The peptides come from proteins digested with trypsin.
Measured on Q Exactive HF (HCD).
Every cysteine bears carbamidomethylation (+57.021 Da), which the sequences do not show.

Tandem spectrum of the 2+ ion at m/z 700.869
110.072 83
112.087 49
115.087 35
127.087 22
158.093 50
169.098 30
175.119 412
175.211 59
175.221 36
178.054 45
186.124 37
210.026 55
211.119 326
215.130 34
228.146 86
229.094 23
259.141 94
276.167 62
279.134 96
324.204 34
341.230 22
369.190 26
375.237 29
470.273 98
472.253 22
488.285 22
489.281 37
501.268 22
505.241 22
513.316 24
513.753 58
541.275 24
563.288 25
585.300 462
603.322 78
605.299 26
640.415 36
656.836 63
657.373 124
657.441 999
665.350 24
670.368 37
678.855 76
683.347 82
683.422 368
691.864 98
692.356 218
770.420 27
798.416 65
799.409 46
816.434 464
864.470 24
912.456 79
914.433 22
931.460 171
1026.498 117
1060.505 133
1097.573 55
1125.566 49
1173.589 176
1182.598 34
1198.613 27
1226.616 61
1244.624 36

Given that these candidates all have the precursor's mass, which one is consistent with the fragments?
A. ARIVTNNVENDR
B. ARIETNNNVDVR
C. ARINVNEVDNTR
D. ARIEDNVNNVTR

Option D.

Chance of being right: 0.99
What each peak is:
y1: 175.119
y2: 276.167
y3: 375.237
y4: 489.281
y5: 603.322
y7: 816.434
y8: 931.460
y9: 1060.505
y10: 1173.589
y11(2+): 665.350
b2: 228.146
b3: 341.230
b4: 470.273
b5: 585.300
b7: 798.416
b8: 912.456
b9: 1026.498
b9(2+): 513.753
b10: 1125.566
b10(2+): 563.288
b11: 1226.616
y1-NH3: 158.093
y2-NH3: 259.141
y4-NH3: 472.253
y7-NH3: 799.409
y8-NH3: 914.433
y11-NH3(2+): 656.836
b2-NH3: 211.119
b3-NH3: 324.204
b9-NH3(2+): 505.241
b11-NH3(2+): 605.299
a7: 770.420
a10: 1097.573
a11: 1198.613
parent-H2O(2+): 691.864
parent-NH3(2+): 692.356
int(NN): 229.094
immonium R-NH3: 112.087